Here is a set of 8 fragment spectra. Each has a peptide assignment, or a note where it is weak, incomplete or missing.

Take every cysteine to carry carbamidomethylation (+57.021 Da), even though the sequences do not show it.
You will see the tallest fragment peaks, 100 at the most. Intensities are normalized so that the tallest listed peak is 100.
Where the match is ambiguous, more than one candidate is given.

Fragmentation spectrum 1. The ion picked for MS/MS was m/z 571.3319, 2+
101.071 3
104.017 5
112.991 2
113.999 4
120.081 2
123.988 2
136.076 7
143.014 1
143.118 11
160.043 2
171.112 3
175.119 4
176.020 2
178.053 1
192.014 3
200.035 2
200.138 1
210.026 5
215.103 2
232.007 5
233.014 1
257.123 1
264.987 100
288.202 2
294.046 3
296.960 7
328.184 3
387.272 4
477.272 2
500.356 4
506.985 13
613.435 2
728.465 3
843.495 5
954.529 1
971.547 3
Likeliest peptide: GIQDDLLVLR
Est. probability: 0.99
Alternatives: none in contention
Modified residues: none
Mass error: -0.9 ppm
Residues whose order the peaks leave open: G1-I2
Ions assigned:
- imm Q, 101.071
- a2, 143.118
- b2, 171.112
- y1, 175.119
- y2, 288.202
- y3, 387.272
- y8-H2O++, 477.272
- y4, 500.356
- y5, 613.435
- y6, 728.465
- y7, 843.495
- y8-NH3, 954.529
- y8, 971.547

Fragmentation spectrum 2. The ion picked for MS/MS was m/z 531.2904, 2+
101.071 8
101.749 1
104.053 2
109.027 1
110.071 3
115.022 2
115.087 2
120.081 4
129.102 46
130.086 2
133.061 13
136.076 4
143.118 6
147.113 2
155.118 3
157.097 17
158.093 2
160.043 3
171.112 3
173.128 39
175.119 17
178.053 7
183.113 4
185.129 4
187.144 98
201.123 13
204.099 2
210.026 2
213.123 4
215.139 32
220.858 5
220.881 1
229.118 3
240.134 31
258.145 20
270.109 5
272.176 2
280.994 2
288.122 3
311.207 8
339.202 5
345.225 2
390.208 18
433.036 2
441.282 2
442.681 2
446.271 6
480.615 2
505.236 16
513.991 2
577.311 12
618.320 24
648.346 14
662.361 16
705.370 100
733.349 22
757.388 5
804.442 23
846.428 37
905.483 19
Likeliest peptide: GVTVGAMTGLR
Est. probability: 0.99
Alternatives: none in contention
Modified residues: none
Mass error: -3.5 ppm
Residues whose order the peaks leave open: G1-V2, G9-L10
Ions assigned:
- imm M, 104.053
- a2, 129.102
- internal GL-CO, 143.118
- b2, 157.097
- y1-NH3, 158.093
- internal GL, 171.112
- internal VT-CO, 173.128
- y1, 175.119
- internal VT-H2O, 183.113
- internal VT, 201.123
- b3-H2O, 240.134
- b3, 258.145
- b4-H2O, 339.202
- y3, 345.225
- y4, 446.271
- y5, 577.311
- y6, 648.346
- y7, 705.370
- y8, 804.442
- y9, 905.483

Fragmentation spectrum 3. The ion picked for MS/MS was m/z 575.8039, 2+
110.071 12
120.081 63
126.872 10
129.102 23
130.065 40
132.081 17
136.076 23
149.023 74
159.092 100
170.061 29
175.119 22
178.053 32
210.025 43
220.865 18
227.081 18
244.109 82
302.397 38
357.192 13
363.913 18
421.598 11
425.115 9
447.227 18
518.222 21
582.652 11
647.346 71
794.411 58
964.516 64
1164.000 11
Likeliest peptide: WGLFSLNASR
Est. probability: 0.99
Alternatives: none in contention
Modified residues: none
Mass error: +0.1 ppm
Residues whose order the peaks leave open: S5-L6, N7-S9
Ions assigned:
- imm F, 120.081
- imm W, 159.092
- y1, 175.119
- b2, 244.109
- b3, 357.192
- y4, 447.227
- y6, 647.346
- y7, 794.411
- y9, 964.516

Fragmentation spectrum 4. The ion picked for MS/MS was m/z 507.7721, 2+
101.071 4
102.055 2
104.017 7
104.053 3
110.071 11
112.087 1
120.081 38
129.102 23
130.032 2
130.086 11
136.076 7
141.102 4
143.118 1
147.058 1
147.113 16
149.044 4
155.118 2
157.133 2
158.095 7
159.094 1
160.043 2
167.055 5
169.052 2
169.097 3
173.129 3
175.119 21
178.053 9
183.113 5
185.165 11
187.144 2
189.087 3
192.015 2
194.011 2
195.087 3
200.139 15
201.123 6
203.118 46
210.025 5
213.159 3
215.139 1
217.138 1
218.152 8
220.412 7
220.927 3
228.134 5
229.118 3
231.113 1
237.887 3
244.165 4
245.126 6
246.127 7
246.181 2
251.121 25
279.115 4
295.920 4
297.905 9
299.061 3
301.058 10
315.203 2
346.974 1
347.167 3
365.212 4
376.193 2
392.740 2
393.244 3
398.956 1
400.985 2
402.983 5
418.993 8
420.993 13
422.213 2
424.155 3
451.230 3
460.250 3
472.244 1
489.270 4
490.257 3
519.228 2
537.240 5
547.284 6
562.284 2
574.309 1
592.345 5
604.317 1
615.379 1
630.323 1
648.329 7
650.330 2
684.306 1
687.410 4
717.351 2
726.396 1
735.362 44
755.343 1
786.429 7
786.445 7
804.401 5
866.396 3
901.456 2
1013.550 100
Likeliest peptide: LDGHNIFAK
Est. probability: 0.99
Alternatives: none in contention
Modified residues: none
Mass error: +0.2 ppm
Residues whose order the peaks leave open: G3-H4
Ions assigned:
- imm H, 110.071
- imm F, 120.081
- y1-H2O, 129.102
- y1-NH3, 130.086
- y1, 147.113
- y2-H2O, 200.139
- a2, 201.123
- y2, 218.152
- b2, 229.118
- y3, 365.212
- y8++, 451.230
- b5-H2O, 519.228
- b5, 537.240
- y5, 592.345
- b6, 650.330
- y7, 786.429
- y8, 901.456

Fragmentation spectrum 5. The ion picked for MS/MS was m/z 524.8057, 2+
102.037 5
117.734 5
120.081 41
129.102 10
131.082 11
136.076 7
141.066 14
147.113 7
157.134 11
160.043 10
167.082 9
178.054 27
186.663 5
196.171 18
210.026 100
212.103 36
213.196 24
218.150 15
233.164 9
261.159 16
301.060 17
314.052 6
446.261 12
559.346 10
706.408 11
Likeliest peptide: GTALFILDAK
Est. probability: 0.99
Alternatives: none in contention
Modified residues: none
Mass error: +0.4 ppm
Residues whose order the peaks leave open: G1-L4, L7-D8
Ions assigned:
- imm F, 120.081
- y1-H2O, 129.102
- a2, 131.082
- b2-H2O, 141.066
- y1, 147.113
- b3-H2O, 212.103
- y2, 218.150
- y4, 446.261
- y5, 559.346
- y6, 706.408

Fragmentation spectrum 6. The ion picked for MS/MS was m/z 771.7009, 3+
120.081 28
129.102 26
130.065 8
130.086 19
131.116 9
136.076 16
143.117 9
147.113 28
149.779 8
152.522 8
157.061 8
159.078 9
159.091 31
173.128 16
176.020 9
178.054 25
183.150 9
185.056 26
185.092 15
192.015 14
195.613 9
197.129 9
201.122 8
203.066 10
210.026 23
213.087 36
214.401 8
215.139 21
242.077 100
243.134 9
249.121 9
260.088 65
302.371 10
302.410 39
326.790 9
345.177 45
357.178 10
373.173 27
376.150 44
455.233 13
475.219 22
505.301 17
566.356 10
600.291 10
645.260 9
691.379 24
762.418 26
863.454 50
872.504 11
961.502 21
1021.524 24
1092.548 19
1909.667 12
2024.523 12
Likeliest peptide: DSGLPDYVTDSAASATAWTTGVK
Est. probability: 0.90
Alternatives: none in contention
Modified residues: none
Mass error: +0.0 ppm
Residues whose order the peaks leave open: D1-S2, P5-A13, S14-A15, T19-V22
Ions assigned:
- y1-H2O, 129.102
- y1-NH3, 130.086
- imm Y, 136.076
- y1, 147.113
- internal SA, 159.078
- imm W, 159.091
- internal VT-CO, 173.128
- b2-H2O, 185.056
- internal PD-CO, 185.092
- internal VT, 201.122
- b2, 203.066
- internal PD, 213.087
- b3-H2O, 242.077
- b3, 260.088
- a4, 345.177
- b4, 373.173
- internal PDY, 376.150
- internal PDYV, 475.219
- y5, 505.301
- y6, 691.379
- y7, 762.418
- y8, 863.454
- y10, 1021.524

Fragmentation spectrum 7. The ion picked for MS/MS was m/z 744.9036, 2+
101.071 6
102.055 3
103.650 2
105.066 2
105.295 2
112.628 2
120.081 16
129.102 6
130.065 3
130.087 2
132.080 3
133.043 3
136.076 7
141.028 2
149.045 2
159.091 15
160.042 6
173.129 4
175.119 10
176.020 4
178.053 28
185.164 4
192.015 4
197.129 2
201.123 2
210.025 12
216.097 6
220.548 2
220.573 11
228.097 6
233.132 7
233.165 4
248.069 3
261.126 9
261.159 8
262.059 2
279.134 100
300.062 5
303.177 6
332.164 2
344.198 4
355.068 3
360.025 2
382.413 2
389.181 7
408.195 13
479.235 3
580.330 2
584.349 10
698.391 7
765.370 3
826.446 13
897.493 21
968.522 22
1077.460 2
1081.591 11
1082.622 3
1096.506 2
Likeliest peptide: FLM[Oxidation]LAAQNPALQR
Est. probability: 0.99
Alternatives: none in contention
Modified residues: oxidation on M3
Mass error: +0.5 ppm
Residues whose order the peaks leave open: F1-L2, P9-L11
Ions assigned:
- imm Q, 101.071
- imm F, 120.081
- y1, 175.119
- a2, 233.165
- b2, 261.159
- y2, 303.177
- internal M[Oxidation]LA, 332.164
- b3-CH4SO, 344.198
- b3, 408.195
- y5, 584.349
- y6, 698.391
- y7, 826.446
- y8, 897.493
- y9, 968.522

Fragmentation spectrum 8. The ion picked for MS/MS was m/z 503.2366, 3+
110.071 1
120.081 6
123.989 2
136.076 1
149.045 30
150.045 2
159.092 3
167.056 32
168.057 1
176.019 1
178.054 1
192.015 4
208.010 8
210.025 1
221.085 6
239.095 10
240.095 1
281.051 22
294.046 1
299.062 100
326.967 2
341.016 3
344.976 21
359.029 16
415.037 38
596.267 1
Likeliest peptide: EHQALWFEYER
Est. probability: 0.60
Alternatives: something unlisted [0.40]
Ions assigned:
- imm H, 110.071
- imm F, 120.081
- imm Y, 136.076
- imm W, 159.092
- y4, 596.267

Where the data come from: Enzyme: trypsin. The data come from Orbitrap Fusion. Where isotope peaks gave a fragment's charge, it was converted to its singly charged m/z.